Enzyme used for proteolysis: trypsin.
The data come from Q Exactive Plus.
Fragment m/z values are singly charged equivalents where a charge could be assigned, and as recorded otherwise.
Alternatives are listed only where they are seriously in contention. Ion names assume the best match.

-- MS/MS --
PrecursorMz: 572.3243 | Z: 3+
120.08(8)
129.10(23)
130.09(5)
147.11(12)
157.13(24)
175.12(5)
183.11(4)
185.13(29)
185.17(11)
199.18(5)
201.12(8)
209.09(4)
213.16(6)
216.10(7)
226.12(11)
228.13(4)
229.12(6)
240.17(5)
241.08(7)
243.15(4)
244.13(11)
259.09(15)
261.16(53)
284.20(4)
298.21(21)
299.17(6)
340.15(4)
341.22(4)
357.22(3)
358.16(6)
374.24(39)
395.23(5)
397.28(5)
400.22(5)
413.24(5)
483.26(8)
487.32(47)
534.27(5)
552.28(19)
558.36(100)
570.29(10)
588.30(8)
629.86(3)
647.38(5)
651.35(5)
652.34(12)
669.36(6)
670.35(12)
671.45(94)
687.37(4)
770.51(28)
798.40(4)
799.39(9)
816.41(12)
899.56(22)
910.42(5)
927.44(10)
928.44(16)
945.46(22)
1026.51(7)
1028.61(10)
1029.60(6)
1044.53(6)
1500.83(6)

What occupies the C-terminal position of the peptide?
The residue is lysine (K).

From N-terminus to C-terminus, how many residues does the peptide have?
It has 16 residues.

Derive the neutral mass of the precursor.
Evaluating 3 × (m/z − 1.00728) gives 1713.951 Da.

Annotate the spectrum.
y1 +K at 147.11, y2 +N at 261.16, y3 +L at 374.24, y4 +L at 487.32, y5 +A at 558.36, y6 +L at 671.45, y7 +V at 770.51, y8 +E at 899.56, y9 +E at 1028.61, b2 +LA at 185.13, b3 +N at 299.17, b4 +T at 400.22, b6 +TS at 588.30, b7 +V at 687.37, b8 +E at 816.41, b9 +E at 945.46, b10 +V at 1044.53, y1-18 at 129.10, y1-17 at 130.09, y2-18 at 243.15, y2-17 at 244.13, y3-17 at 357.22, b5-18 at 483.26, b6-18 at 570.29, b7-18 at 669.36, b7-17 at 670.35, b8-18 at 798.40, b8-17 at 799.39, b9-18 at 927.44, b10-18 at 1026.51, a2 at 157.13, int(VL-28) at 185.17, int(VE-28) at 201.12, int(VL) at 213.16, int(NT) at 216.10, int(LN) at 228.13, int(VE) at 229.12, int(EE-18) at 241.08, int(EE) at 259.09, int(VLA) at 284.20, int(LAL) at 298.21, int(VEE-18) at 340.15, int(LLN) at 341.22, int(VEE) at 358.16, int(VLAL) at 397.28

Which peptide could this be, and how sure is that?
LANTTSVEEVLALLNK (prob. 99%)

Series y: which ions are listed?
y1, y2, y3, y4, y5, y6, y7, y8 and y9.

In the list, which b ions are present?
b2, b3, b4, b6, b7, b8, b9 and b10.

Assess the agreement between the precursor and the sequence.
A theoretical m/z of 572.3244 puts the error at -0.1 ppm.